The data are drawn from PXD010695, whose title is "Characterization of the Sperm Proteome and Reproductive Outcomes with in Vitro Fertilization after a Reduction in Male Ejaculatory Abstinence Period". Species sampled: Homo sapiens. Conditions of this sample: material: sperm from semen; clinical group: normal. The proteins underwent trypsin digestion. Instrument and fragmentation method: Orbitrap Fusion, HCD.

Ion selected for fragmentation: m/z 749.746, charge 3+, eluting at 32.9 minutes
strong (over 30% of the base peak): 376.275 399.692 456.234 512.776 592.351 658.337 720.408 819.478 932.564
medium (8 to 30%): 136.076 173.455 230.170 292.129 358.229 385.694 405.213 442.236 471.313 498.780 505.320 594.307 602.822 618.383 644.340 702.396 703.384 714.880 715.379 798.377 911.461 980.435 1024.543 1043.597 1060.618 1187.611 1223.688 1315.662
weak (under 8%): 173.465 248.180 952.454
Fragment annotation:
  376.275 y1 +K[TMT6plex]
  505.320 y2 +E
  592.351 y3 +S
  720.408 y4 +Q
  819.478 y5 +V
  932.564 y6 +L
  1060.618 y7 +Q
  1223.688 y8 +Y
  798.377 b5
  399.692 b5^2+
  911.461 b6 +L
  456.234 b6^2+
  1024.543 b7 +L
  512.776 b7^2+
  1187.611 b8 +Y
  594.307 b8^2+
  1315.662 b9 +Q
  658.337 b9^2+
  714.880 b10^2+ +L
  702.396 y4-H2O
  703.384 y4-NH3
  1043.597 y7-NH3
  292.129 int YQ
  405.213 int LYQ
  136.076 imm(Y)
  230.170 cleaved tag
  715.379 b10^2+ M+1
Top hit: [TMT6plex]-DHMGQLLYQLVQSEK[TMT6plex] 99%
PTMs: a TMT 6/10/11-plex tag on the N-terminus and a TMT 6/10/11-plex tag on K15 | Molecular formula: C94[13C]8H165N23[15N]2O29S | Matched intensity: 83% | Protein match: Eukaryotic translation initiation factor 4 gamma 3 (EIF4G3, O43432) | Observed mass: 2246.216 Da | Order not shown by the fragments: D1-Q5